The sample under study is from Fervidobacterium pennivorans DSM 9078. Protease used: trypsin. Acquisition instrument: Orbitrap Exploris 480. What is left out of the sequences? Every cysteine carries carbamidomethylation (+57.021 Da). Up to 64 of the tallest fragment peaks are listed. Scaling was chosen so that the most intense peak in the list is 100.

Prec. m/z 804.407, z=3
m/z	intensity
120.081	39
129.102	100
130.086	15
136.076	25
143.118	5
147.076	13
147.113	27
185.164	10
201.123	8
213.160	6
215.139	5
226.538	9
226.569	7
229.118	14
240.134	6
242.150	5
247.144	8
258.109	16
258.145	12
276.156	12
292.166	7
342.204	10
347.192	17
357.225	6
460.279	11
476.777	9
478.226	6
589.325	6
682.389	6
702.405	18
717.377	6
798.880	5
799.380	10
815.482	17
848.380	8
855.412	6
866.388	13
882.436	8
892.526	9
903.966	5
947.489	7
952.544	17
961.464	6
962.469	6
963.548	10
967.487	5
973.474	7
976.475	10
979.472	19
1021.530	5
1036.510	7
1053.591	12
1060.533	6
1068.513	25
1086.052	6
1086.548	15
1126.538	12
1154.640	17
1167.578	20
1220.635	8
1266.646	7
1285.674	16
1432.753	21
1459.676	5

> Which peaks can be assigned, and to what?
y1-H2O 129.102; immonium F 120.081; y1 147.113; immonium Y 136.076; y12 1432.753; b9 979.472; y6 702.405; y8 952.544; y10 1154.640; y7 815.482; y3 347.192; y11 1285.674; y1-NH3 130.086; b8 866.388; b10 1126.538; y2-H2O 258.145; y2 276.156; y9 1053.591; y4 460.279; b17²⁺ 976.475; b14²⁺ M+1 799.380; y8²⁺ 476.777; b8-H2O 848.380; b2 292.166; b15²⁺ 855.412; b9-H2O M+1 962.469; b4 478.226; y19²⁺ 1060.533; y5 589.325; b9-H2O 961.464; b14²⁺ 798.880; TI internal 215.139; b13 1459.676

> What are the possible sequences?
KYADEGTTIFMTTHILEIAEK, probability 99%
Further peaks fit a co-eluting peptide: EVLVVWNDTYITR/2 at m/z 804.43, with b2 229.118; b3 342.204; y7 882.436; y8 1068.513; y9 1167.578; y10 1266.646